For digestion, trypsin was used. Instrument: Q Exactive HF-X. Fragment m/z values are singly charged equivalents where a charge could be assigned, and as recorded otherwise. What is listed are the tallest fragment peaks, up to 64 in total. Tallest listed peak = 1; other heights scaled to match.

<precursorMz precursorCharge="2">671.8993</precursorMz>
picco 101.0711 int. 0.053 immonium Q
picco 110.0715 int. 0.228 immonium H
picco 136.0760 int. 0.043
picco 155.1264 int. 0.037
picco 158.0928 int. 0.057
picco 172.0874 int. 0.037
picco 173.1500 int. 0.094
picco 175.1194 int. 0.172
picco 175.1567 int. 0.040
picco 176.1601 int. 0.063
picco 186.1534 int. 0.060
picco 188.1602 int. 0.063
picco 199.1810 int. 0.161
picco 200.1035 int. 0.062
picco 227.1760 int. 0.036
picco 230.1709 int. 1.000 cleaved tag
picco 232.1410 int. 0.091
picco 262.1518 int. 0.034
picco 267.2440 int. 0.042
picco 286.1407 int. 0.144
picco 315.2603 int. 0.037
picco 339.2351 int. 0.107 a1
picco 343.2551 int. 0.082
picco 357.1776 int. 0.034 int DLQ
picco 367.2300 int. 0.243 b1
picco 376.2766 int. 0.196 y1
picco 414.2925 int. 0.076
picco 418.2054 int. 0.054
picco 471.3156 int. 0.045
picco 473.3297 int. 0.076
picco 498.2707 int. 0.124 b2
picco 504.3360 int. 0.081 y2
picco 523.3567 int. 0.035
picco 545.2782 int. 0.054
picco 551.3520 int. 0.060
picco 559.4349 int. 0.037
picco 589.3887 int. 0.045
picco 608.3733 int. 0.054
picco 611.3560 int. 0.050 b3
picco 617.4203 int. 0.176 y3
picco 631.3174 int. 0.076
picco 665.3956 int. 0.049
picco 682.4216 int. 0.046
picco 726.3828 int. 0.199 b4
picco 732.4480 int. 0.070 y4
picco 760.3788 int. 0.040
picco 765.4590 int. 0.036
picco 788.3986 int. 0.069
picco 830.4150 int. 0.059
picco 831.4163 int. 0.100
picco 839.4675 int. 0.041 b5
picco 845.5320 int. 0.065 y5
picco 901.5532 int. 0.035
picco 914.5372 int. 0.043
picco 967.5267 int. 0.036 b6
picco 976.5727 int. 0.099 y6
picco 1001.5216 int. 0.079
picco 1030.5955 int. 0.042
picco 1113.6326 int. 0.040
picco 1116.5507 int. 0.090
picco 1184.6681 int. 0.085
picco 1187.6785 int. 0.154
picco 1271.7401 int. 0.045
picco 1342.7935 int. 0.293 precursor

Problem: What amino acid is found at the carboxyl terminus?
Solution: It is lysine (K).

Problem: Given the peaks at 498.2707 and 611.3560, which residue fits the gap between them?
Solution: The residue mass of leucine or isoleucine (L/I) is 113.0841, which matches the gap of 113.0853.

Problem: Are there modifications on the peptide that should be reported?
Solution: Yes, the peptide bears a TMT 6/10/11-plex tag on the N-terminus and a TMT 6/10/11-plex tag on K7.

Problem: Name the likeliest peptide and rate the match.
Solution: [TMT6plex]-HMLDLQK[TMT6plex] (confidence 99%)

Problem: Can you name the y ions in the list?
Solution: y1, y2, y3, y4, y5 and y6.

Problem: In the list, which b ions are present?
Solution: b1, b2, b3, b4, b5 and b6.

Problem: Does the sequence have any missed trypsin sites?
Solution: Missed sites: 0.

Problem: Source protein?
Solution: Endophilin-B2 (SH3GLB2, Q9NR46), residues 270 to 276.